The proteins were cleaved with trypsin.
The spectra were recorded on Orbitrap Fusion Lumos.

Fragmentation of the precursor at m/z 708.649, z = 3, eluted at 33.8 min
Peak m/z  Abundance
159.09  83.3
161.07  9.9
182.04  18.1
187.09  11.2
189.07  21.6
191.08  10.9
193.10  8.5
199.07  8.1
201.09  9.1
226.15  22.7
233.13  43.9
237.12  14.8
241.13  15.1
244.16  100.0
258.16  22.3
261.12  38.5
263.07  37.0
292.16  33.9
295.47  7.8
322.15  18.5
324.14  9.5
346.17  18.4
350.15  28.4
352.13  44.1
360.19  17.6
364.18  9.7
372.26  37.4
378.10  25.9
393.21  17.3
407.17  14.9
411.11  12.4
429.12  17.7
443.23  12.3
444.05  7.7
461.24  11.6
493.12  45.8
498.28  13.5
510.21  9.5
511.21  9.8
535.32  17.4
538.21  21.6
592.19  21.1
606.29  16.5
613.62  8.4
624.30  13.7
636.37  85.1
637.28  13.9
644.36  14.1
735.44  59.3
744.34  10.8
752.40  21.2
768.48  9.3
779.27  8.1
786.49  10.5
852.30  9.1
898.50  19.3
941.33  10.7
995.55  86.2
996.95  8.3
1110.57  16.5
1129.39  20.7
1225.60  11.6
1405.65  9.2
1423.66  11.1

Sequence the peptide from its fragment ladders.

Precursor neutral mass is 2122.925 Da (m/z 708.649, charge state 3+).

y-ion ladder, read starting at the C-terminus, from H2O plus a proton (19.018):
y2 244.16: +225.14 = possibly K + P (order not shown)
y3 372.26: +128.10 = K
y4 535.32: +163.06 = Y
y5 636.37: +101.05 = T
y6 735.44: +99.07 = V
y7 898.50: +163.06 = Y
y8 995.55: +97.05 = P
y9 1110.57: +115.02 = D
y10 1225.60: +115.03 = D
Delta mass, final y ion to intact peptide (MH+): 898.33 = a gap of unknown composition

b series, reading in from the N-terminus, initial value a proton (1.007):
b2 189.07: +188.06 = possibly G + M, or S + T (order not shown)
b3 352.13: +163.06 = Y
b4 538.21: +186.08 = W
b5 637.28: +99.07 = V
b 1129.39: +492.11 = a gap of unknown composition

Between the cleavages of b 637.28 and y 1225.60, by the precursor mass: 262.06 = possibly D + M(+15.99) (order not shown)

That gives {188.06}YWV{262.06}DDPYVTYK{225.14}; these steps do not settle the rest.

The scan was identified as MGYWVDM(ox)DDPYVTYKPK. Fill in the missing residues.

Gap 188.06 -> MG (188.062)
Gap 262.06 -> DM(ox) (262.062)
Gap 225.14 -> PK (225.148)
Peptide mass: 2122.938 Da (calculated).

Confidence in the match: 0.99
Labelled peaks: 159.09 -> immonium W, 161.07 -> a2, 189.07 -> b2, 226.15 -> y2-H2O, 233.13 -> int(PY-CO), 244.16 -> y2, 261.12 -> int(PY), 263.07 -> int(DM(ox)), 292.16 -> int(YK), 322.15 -> int(YW-CO), 324.14 -> a3, 346.17 -> int(YVT-H2O), 350.15 -> int(YW), 352.13 -> b3, 360.19 -> int(PYV), 364.18 -> int(YVT), 372.26 -> y3, 378.10 -> int(DM(ox)D), 393.21 -> int(TYK), 407.17 -> int(GYW), 461.24 -> int(PYVT), 493.12 -> int(DM(ox)DD), 498.28 -> y8²⁺, 510.21 -> a4, 535.32 -> y4, 538.21 -> b4, 624.30 -> int(PYVTY), 636.37 -> y5, 637.28 -> b5, 735.44 -> y6, 744.34 -> y12²⁺, 752.40 -> int(PYVTYK), 898.50 -> y7, 995.55 -> y8, 996.95 -> y16²⁺, 1110.57 -> y9, 1129.39 -> b9, 1225.60 -> y10, 1423.66 -> y12-CH4SO